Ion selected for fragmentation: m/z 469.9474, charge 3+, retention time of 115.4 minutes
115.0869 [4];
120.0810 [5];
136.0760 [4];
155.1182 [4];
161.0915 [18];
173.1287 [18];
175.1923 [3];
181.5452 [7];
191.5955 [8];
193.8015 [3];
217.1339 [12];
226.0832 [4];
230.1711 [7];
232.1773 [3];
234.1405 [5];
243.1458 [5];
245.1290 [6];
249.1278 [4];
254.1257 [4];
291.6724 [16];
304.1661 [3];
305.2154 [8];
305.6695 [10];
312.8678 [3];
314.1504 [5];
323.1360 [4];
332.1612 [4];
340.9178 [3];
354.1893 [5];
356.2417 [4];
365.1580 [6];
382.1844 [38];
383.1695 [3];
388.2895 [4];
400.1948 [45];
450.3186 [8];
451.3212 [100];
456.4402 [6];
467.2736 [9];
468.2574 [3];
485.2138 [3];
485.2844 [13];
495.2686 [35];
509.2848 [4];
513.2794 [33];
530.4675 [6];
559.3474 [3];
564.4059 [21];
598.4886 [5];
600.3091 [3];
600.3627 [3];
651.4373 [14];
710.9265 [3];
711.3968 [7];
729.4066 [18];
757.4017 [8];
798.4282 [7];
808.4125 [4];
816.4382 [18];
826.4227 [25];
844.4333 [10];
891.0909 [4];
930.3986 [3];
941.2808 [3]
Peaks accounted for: {"y1": 451.3212, "y2": 564.4059, "y3": 651.4373, "b3": 400.1948, "b4": 513.2794, "b5^2+": 305.6695, "b6": 757.4017, "b7": 844.4333, "b2-18": 226.0832, "b3-18": 382.1844, "b3-17": 383.1695, "b3-18^2+": 191.5955, "b4-18": 495.2686, "b7-18": 826.4227, "a4": 485.2844, "a6": 729.4066, "a7": 816.4382, "int PF-28": 217.1339, "int PF": 245.1290, "int PFS-18": 314.1504, "int PFS": 332.1612, "imm F": 120.0810, "tag ion": 305.2154}
Proposed peptides:
- ENRLPFSIK[TMTpro] (0.99)
Modifications: a TMTpro tag on K9
Theoretical neutral mass: 1406.8206 Da
Error: -0.2 ppm
Bond coverage: 6 of 8
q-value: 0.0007
Protein: Ankyrin-3 (Ank3, G5E8K5)
Residues: 1393-1401
Protein's organism: Mus musculus
Measured neutral mass: 1406.820 Da

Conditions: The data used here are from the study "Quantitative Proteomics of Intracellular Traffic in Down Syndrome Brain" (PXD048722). The sample analysed here came from Mus musculus. Conditions of this sample: strain: Ts65Dn x B6C3F1 offspring; material: cerebral cortex synaptic fraction; extract: Triton-insoluble synaptic fraction. Proteins were digested with trypsin. Acquired on Orbitrap Fusion.